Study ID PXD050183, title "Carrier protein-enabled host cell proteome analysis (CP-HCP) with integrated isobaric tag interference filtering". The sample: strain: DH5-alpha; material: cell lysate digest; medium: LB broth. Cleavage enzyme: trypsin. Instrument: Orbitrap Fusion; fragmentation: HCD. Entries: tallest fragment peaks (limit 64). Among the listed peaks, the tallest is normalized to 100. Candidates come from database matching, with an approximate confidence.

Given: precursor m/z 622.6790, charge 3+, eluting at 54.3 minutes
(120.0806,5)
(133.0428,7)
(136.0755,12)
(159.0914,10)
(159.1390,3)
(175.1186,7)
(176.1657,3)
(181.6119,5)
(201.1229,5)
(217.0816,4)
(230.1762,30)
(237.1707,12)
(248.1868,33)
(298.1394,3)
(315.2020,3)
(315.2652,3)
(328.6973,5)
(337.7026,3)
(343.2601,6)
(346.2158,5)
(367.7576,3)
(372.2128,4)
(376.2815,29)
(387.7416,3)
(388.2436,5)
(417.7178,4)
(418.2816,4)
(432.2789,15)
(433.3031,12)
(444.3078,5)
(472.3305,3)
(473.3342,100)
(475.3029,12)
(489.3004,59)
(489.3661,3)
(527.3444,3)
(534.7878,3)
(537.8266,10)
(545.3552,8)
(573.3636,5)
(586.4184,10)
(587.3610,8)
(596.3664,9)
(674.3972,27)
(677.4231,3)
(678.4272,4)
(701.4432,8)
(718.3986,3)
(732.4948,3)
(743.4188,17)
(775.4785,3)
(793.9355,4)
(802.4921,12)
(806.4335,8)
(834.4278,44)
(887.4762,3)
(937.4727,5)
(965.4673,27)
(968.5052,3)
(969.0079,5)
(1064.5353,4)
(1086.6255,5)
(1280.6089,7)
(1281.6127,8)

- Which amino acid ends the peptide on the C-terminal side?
  Lysine (K)

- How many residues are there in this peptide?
  12 residues in total.

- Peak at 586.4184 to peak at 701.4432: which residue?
  Difference 115.0248, in line with aspartate (D) (residue mass 115.0269).

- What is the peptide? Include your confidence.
  1. (+229.16)-ITTEC(+57.02)MVTDLPK(+229.16) [very high]

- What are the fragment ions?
  y2 473.3342, b5 834.4278, y1 376.2815, b6 965.4673, b4 674.3972, y5 802.4921, y2^2+ 237.1707, y3 586.4184, y4 701.4432, b3 545.3552, b9 iso1 1281.6127, a5 806.4335, immonium C(cam) 133.0428, b9 1280.6089, b1 343.2601, a6 937.4727, b2 444.3078, internal VT 201.1229, internal TD 217.0816, b7 1064.5353, b3-H2O 527.3444, a1 315.2652

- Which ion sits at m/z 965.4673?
  It is b6 at m/z 965.4673: the first 6 residues (ITTECM), charge 1+.